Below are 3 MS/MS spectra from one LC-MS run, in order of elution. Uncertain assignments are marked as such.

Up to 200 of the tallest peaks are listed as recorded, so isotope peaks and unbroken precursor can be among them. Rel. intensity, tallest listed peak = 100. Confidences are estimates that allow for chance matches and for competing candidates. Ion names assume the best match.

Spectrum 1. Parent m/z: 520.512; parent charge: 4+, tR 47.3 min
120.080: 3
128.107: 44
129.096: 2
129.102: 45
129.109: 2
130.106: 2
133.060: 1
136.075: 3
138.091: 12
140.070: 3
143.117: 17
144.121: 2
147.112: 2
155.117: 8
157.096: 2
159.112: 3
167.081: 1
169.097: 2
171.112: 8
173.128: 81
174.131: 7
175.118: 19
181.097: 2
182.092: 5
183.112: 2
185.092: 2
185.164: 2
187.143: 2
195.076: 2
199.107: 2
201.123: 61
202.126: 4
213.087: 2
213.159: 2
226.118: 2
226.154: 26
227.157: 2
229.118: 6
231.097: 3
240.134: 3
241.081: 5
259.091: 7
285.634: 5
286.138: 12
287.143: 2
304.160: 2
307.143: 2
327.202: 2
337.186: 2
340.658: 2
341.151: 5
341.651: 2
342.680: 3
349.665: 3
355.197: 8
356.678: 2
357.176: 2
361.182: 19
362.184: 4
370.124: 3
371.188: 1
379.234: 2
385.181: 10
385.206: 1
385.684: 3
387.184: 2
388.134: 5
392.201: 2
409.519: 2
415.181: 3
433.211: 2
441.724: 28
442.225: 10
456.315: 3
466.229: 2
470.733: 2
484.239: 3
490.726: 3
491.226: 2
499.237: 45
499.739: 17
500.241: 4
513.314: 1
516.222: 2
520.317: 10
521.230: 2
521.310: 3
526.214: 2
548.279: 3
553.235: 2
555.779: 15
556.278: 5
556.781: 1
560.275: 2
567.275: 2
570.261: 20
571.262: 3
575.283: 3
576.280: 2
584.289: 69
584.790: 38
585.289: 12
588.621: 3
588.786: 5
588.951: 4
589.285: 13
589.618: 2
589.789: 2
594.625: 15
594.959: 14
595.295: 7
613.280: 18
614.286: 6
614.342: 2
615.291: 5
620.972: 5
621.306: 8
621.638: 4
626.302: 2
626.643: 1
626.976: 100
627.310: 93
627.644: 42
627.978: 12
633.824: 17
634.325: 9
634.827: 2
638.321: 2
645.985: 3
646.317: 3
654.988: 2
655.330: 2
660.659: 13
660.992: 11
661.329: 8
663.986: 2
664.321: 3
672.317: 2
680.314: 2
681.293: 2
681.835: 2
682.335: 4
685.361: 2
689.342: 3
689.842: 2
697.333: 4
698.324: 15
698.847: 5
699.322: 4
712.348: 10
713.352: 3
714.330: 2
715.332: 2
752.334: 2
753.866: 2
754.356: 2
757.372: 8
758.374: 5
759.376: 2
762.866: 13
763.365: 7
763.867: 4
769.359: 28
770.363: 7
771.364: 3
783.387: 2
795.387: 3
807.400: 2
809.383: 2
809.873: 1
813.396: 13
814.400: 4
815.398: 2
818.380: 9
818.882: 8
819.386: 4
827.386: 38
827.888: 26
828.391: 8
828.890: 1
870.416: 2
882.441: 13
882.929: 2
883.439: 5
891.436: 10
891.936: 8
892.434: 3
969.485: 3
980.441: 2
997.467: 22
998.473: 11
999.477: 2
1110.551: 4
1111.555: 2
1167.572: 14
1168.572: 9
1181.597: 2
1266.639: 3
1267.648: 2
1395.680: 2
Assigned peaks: none
Shortlist: no confident match

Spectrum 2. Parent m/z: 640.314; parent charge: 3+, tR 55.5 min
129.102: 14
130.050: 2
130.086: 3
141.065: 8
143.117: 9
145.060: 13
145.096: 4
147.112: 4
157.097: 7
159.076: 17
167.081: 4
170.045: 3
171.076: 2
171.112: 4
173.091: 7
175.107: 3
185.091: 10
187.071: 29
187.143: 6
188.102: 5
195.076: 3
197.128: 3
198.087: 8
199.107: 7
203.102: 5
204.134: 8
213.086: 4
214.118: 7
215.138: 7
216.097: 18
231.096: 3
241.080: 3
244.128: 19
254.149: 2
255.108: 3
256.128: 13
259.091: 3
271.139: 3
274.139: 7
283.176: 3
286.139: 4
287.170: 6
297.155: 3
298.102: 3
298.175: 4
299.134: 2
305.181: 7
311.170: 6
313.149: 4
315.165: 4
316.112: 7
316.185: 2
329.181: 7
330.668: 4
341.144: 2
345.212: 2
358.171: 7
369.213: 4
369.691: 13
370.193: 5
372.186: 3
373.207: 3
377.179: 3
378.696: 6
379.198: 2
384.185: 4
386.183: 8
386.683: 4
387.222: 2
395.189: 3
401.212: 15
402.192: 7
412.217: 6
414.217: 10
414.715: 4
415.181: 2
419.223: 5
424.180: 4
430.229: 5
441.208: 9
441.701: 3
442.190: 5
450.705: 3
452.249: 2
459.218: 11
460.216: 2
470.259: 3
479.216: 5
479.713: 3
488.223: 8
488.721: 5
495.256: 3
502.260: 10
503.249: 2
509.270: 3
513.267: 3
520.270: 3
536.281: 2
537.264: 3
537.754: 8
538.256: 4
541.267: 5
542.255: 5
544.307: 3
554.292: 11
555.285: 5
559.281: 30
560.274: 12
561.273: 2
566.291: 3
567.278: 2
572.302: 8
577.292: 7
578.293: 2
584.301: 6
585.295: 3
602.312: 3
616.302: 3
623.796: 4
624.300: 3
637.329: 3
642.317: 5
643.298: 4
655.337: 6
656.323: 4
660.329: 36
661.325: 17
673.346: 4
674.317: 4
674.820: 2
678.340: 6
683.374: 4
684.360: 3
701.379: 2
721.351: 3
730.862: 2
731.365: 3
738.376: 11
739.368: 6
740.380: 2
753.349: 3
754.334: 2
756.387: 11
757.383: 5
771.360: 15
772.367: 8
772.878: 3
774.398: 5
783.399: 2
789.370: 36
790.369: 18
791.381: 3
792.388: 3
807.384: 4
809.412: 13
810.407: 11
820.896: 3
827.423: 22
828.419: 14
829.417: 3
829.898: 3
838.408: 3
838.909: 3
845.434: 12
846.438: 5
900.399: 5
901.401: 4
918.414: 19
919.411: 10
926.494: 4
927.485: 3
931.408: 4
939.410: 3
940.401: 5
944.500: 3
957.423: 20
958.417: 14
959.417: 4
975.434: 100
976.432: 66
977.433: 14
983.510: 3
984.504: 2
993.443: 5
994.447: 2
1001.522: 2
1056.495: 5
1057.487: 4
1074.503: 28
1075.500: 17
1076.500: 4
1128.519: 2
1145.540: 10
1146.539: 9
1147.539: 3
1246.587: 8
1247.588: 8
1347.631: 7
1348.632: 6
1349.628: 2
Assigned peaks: none
Shortlist: not identified

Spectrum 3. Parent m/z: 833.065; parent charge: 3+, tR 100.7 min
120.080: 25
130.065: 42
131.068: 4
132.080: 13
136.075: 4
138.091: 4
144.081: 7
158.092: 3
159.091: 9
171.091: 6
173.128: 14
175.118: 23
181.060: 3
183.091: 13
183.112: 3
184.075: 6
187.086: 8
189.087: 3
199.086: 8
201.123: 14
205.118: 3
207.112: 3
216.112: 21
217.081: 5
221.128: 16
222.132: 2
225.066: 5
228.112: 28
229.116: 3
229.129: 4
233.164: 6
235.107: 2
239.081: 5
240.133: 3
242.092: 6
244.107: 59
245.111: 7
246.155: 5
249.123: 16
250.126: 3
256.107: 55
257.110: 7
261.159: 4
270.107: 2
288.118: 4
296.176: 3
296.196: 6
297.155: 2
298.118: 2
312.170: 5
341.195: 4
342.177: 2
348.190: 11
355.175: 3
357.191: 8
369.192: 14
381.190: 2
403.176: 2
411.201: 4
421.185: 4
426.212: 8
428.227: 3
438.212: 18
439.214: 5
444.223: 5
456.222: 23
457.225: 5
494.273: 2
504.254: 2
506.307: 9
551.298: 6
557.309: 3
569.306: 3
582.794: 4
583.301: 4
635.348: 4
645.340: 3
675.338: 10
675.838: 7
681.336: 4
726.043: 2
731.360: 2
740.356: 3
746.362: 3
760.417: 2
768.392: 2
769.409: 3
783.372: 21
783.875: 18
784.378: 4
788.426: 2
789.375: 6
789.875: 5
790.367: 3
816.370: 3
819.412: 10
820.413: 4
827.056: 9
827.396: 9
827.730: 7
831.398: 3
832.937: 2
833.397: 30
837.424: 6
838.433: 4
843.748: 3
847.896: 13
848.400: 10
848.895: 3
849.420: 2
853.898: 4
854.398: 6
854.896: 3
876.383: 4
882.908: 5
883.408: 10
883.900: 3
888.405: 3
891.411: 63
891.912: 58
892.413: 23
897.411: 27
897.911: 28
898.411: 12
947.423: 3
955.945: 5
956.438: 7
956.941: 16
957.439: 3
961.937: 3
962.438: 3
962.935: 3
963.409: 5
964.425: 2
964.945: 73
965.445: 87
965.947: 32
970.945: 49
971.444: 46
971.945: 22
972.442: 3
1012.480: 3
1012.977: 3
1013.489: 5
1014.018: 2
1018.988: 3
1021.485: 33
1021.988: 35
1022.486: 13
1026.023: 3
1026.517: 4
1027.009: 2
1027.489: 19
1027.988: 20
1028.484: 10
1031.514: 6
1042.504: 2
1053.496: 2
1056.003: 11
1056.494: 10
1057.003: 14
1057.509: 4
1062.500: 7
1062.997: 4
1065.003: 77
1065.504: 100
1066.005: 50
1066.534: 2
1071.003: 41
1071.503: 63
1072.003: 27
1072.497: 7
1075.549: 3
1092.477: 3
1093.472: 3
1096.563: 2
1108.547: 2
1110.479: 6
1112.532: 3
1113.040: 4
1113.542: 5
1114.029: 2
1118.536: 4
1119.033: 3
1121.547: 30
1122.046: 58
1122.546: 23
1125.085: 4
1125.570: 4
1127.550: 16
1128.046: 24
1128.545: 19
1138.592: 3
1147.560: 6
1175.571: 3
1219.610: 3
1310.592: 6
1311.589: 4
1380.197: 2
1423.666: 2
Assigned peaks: none
Shortlist: no peptide assigned

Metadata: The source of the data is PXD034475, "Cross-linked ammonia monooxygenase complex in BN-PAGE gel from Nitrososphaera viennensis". Organism: Nitrososphaera viennensis EN76. Conditions of this sample: strain: EN76; material: membrane protein complex (ammonia monooxygenase band); treatment: DSSO cross-linking; medium: freshwater medium with ammonium chloride and pyruvate, continuous culture; extract: DDM membrane extract, BN-PAGE band 7. Digestion: trypsin. For these measurements the instrument was Q Exactive HF and fragmentation was done by HCD.